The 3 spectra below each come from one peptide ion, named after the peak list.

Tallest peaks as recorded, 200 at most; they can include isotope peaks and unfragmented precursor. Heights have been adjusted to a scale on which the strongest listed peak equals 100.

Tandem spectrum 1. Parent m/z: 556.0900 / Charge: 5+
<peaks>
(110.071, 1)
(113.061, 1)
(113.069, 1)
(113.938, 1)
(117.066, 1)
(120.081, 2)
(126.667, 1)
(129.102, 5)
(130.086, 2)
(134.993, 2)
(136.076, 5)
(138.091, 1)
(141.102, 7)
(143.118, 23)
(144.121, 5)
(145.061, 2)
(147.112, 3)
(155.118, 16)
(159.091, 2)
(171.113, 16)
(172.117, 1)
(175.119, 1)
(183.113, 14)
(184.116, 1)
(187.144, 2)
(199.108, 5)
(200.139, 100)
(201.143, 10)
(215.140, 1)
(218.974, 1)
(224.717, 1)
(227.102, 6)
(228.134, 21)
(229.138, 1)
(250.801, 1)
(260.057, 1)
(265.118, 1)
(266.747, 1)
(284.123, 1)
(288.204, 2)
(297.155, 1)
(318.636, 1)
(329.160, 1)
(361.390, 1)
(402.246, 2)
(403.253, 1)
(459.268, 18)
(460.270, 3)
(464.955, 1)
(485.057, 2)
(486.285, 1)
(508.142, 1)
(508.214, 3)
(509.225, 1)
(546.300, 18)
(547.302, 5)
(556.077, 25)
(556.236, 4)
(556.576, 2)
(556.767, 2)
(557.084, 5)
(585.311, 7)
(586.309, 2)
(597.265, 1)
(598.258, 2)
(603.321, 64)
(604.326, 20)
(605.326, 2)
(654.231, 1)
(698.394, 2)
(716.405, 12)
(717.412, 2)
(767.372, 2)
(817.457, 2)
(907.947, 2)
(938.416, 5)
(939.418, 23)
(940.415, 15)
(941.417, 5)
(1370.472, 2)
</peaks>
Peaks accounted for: y1 = 175.119; y2 = 288.204; y3 = 402.246; y4 = 459.268; y5 = 546.300; y6 = 603.321; y7 = 716.405; y8 = 817.457; y6-H2O = 585.311; y7-H2O = 698.394; int(PEG) = 284.123; int(PEGSH) = 508.214; imm. H = 110.071; imm. Y = 136.076; y4 13C = 460.270; y5 13C = 547.302; y6 13C = 604.326; y6 13C2 = 605.326; y7 13C = 717.412
Proposed peptide: [+42.0106]-NIPEGSHQYELLKHAEATLGSGNLR
Match confidence: 90%

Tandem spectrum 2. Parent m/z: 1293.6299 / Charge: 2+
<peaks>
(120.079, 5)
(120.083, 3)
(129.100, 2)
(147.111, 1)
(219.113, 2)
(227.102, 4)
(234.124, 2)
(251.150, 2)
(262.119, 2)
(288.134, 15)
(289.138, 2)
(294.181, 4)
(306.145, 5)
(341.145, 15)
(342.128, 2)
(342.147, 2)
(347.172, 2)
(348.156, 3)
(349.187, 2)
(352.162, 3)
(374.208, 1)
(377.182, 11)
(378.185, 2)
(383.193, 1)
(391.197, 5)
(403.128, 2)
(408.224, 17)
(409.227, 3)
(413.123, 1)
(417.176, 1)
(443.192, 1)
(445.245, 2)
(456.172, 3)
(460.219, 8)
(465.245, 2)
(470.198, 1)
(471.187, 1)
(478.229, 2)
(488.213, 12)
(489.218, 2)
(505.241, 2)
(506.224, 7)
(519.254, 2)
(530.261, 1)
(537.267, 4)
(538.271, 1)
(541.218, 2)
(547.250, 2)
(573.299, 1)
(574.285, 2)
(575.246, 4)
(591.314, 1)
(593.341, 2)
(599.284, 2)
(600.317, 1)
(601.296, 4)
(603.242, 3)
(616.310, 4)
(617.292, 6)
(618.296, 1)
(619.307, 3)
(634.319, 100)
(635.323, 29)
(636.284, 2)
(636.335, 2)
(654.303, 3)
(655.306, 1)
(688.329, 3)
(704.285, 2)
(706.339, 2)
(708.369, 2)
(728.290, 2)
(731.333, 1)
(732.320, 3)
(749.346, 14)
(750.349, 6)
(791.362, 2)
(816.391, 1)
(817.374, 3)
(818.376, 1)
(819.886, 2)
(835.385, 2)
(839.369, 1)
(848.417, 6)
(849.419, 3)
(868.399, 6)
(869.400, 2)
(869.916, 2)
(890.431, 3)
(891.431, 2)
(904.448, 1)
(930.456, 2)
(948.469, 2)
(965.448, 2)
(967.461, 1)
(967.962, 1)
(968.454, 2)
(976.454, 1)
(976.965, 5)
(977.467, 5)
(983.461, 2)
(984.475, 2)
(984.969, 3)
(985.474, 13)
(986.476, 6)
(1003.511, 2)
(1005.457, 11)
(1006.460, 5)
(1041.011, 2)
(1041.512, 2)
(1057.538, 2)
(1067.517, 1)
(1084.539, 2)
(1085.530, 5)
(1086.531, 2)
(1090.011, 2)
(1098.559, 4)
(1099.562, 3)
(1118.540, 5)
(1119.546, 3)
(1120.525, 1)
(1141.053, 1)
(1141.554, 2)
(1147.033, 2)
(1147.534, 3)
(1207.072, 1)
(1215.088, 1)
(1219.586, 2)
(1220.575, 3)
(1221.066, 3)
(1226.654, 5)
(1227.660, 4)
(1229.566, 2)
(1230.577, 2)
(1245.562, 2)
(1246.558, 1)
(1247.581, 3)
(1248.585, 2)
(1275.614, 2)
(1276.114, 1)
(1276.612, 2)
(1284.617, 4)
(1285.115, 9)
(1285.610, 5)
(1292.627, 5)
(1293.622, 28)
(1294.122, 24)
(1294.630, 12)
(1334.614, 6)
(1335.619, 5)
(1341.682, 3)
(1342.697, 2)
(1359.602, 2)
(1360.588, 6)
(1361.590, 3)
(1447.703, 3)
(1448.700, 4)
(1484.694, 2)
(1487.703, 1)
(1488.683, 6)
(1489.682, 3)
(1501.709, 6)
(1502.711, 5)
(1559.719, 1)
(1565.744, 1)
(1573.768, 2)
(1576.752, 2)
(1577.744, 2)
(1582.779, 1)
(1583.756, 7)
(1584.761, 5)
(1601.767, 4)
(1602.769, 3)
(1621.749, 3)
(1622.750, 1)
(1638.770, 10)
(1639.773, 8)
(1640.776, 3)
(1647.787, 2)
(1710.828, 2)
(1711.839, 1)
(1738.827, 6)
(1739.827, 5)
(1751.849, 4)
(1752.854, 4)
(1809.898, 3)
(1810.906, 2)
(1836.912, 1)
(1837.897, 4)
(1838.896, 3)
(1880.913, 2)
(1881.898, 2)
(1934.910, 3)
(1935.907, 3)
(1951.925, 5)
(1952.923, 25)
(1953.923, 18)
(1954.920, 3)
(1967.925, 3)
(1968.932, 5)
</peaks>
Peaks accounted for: y1 = 147.111; y2 = 294.181; y3 = 408.224; y4 = 537.267; y5 = 634.319; y6 = 749.346; y7 = 848.417; y8 = 985.474; y9 = 1098.559; y10 = 1226.654; y11 = 1341.682; y12 = 1501.709; y13 = 1638.770; y13++ = 819.886; y14 = 1751.849; y15 = 1880.913; y16 = 1967.925; y16++ = 984.475; y17++ = 1041.011; y19++ = 1141.053; b3 = 306.145; b4 = 377.182; b5 = 506.224; b6 = 619.307; b7 = 706.339; b8 = 835.385; b9 = 948.469; b10 = 1085.530; b11 = 1245.562; b12 = 1360.588; b13 = 1488.683; b14 = 1601.767; b15 = 1738.827; b15++ = 869.916; b16 = 1837.897; b17 = 1952.923; b17++ = 976.965; b19++ = 1090.011; b20++ = 1147.033; b21++ = 1220.575; y3-NH3 = 391.197; y4-H2O = 519.254; y5-H2O = 616.310; y5-NH3 = 617.292; y6-H2O = 731.333; y6-NH3 = 732.320; y8-H2O = 967.461; y8-NH3 = 968.454; y12-NH3 = 1484.694; y13-NH3 = 1621.749; b3-H2O = 288.134; b5-H2O = 488.213; b6-H2O = 601.296; b7-H2O = 688.329; b8-H2O = 817.374; b9-H2O = 930.456; b10-H2O = 1067.517; b14-H2O = 1583.756; b17-H2O = 1934.910; a4 = 349.187; a5 = 478.229; a6 = 591.314; a10 = 1057.538; a14 = 1573.768; a15 = 1710.828; a16 = 1809.898; parent-H2O++ = 1284.617; parent-NH3++ = 1285.115; parent++ = 1293.622; int(FA) = 219.113; int(PE) = 227.102; int(NF-CO) = 234.124; int(LH) = 251.150; int(NF) = 262.119; int(PEN) = 341.145; int(DPE) = 342.128; int(FAQ[+0.9840]) = 348.156; int(HVD) = 352.162; int(HC[+57.0215]D) = 413.123; int(DPEN) = 456.172; int(LHVD) = 465.245; int(HC[+57.0215]DK) = 541.218; imm. F = 120.079; b3-H2O 13C = 289.138; int(PEN) 13C = 342.147; b4 13C = 378.185; y3 13C = 409.227; b5-H2O 13C = 489.218; y4 13C = 538.271; y5-NH3 13C = 618.296; y5 13C = 635.323; y6 13C = 750.349; b8-H2O 13C = 818.376; y7 13C = 849.419; b17++ 13C = 977.467; y16++ 13C = 984.969; y8 13C = 986.476; y17++ 13C = 1041.512; b10 13C = 1086.531; y9 13C = 1099.562; y19++ 13C = 1141.554; b20++ 13C = 1147.534; b21++ 13C = 1221.066; y10 13C = 1227.660; b11 13C = 1246.558; parent-NH3++ 13C = 1285.610; parent++ 13C = 1294.122; parent++ 13C2 = 1294.630; y11 13C = 1342.697; b12 13C = 1361.590; b13 13C = 1489.682; y12 13C = 1502.711; b14-H2O 13C = 1584.761; b14 13C = 1602.769; y13-NH3 13C = 1622.750; y13 13C = 1639.773; y13 13C2 = 1640.776; a15 13C = 1711.839; b15 13C = 1739.827; y14 13C = 1752.854; a16 13C = 1810.906; b16 13C = 1838.896; b17-H2O 13C = 1935.907; b17 13C = 1953.923; b17 13C2 = 1954.920; y16 13C = 1968.932
Proposed peptide: GTFAQ[+0.9840]LSELHC[+57.0215]DKLHVDPENFK
Match confidence: 99%

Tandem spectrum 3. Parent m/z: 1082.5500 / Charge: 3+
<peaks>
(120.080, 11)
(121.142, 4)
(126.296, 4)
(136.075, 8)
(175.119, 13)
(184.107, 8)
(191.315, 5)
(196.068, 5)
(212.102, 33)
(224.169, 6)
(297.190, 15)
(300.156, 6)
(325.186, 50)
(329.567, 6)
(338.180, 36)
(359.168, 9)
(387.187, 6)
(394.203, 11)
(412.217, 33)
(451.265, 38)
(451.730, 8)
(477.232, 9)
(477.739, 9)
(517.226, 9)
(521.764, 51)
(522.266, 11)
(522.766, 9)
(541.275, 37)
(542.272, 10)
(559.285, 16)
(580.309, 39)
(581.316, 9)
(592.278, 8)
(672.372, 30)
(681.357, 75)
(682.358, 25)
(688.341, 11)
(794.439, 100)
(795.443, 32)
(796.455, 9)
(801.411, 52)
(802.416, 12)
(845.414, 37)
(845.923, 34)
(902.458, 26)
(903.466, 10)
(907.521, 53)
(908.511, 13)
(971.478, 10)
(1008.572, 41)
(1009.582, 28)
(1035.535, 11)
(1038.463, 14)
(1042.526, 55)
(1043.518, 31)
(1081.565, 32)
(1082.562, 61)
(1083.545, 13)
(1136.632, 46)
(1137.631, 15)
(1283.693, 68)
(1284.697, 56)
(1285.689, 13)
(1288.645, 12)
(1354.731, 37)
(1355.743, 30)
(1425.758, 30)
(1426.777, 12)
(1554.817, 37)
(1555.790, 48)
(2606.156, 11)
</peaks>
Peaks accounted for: y1 = 175.119; y2 = 338.180; y3 = 451.265; y4 = 580.309; y5 = 681.357; y6 = 794.439; y7 = 907.521; y8 = 1008.572; y9 = 1136.632; y10 = 1283.693; y11 = 1354.731; y12 = 1425.758; y13 = 1554.817; b2-H2O = 196.068; int(ALD) = 300.156; int(SALD) = 387.187; int(SFIE) = 477.232; imm. F = 120.080; imm. Y = 136.075; y4 13C = 581.316; y5 13C = 682.358; y6 13C = 795.443; y8 13C = 1009.582; y9 13C = 1137.631; y10 13C = 1284.697; y11 13C = 1355.743
Proposed peptide: [+42.0106]-NGLSFIETSALDSTNVEAAFQTILTEIYR
Match confidence: 90%

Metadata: The specimen is from Homo sapiens. Proteins were cut into peptides with trypsin. The experiment used HCD for fragmentation.